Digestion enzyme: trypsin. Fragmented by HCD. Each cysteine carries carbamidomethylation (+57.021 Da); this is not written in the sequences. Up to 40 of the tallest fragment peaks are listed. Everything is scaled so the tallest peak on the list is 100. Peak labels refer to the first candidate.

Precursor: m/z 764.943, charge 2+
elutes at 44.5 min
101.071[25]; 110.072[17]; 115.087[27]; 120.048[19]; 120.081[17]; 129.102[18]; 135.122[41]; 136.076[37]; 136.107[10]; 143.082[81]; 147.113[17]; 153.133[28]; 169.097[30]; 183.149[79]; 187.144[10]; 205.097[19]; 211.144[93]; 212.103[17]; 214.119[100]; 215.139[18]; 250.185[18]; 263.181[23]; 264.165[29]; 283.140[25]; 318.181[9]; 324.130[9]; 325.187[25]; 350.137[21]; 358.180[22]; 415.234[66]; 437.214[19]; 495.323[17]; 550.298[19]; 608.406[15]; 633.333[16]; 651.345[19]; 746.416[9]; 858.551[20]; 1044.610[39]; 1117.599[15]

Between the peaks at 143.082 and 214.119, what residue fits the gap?
The observed gap, 71.037, agrees with the residue mass of alanine (A), 71.037.

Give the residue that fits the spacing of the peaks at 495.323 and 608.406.
Delta = 113.083; match: leucine or isoleucine (L/I) (residue mass 113.084).

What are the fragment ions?
214.119 [b3], 143.082 [b2], 135.122 [y1-H2O], 1044.610 [y9], 264.165 [y2-NH3], 153.133 [y1], 115.087 [a2], 101.071 [Q immonium], 263.181 [y2-H2O], 858.551 [y7], 437.214 [internal LGEH], 110.072 [H immonium], 495.323 [y4], 608.406 [y5], 1117.599 [b12-H2O], 136.107 [y1-NH3], 324.130 [internal GEH]

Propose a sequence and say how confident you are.
AAAASLGEHILTLQK(+6.02)
Estimated probability: 0.99

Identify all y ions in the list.
y1, y4, y5, y7 and y9.